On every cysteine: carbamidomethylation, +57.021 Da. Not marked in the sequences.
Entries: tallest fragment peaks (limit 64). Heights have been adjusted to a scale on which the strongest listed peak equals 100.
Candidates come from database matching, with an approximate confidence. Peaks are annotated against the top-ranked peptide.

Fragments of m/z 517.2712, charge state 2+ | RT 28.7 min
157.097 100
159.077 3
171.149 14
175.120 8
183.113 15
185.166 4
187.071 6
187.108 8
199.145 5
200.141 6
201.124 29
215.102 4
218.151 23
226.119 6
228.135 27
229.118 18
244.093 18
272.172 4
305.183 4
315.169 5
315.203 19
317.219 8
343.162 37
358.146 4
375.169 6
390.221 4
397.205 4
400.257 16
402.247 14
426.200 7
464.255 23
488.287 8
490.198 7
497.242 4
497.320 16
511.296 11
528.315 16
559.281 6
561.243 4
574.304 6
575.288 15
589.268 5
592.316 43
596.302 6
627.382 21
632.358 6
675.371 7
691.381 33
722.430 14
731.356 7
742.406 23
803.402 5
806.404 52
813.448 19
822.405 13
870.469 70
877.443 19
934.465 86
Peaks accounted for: 218.151 y2 +AK; 317.219 y3 +V; 464.255 y4 +M[Oxidation]; 592.316 y5 +Q; 691.381 y6 +V; 806.404 y7 +N[Deamidated]; 877.443 y8 +A; 934.465 y9 +G; 157.097 b2 +VG; 228.135 b3 +A; 343.162 b4 +N[Deamidated]; 201.124 y2-NH3; 400.257 y4-CH4SO; 528.315 y5-CH4SO; 575.288 y5-NH3; 627.382 y6-CH4SO; 742.406 y7-CH4SO; 813.448 y8-CH4SO; 870.469 y9-CH4SO; 200.141 a3; 315.169 a4; 159.077 AN[Deamidated]-CO internal; 187.071 AN[Deamidated] internal; 187.108 N[Deamidated]V-CO internal; 215.102 N[Deamidated]V internal; 244.093 GAN[Deamidated] internal; 375.169 VQM[Oxidation] internal; 490.198 N[Deamidated]VQM[Oxidation] internal
Rank 1: VGAN[Deamidated]VQM[Oxidation]VAK
Assignment confidence: 0.95
Next best: VGADVQMVSK (confidence 0.05)
Calculated mass: 1032.5274 Da | Backbone bonds with an ion: 8 of 9 | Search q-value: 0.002 | Protein match: UDP-glucose 6-dehydrogenase (udg, A0A0K2GIT0) | Protein positions: 231-240 | Precursor neutral mass: 1032.528 Da | Stretches of unproven order: A9-K10

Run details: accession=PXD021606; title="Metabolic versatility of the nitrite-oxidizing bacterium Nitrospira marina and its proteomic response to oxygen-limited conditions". This sample is of Nitrospira marina Nb-295 origin. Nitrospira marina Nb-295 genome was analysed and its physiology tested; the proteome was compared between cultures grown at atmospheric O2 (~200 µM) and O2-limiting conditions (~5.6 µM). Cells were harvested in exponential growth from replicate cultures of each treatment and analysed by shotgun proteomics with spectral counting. Sample conditions: strain: Nb-295; material: cells. For digestion, trypsin was used. For these measurements the instrument was Q Exactive.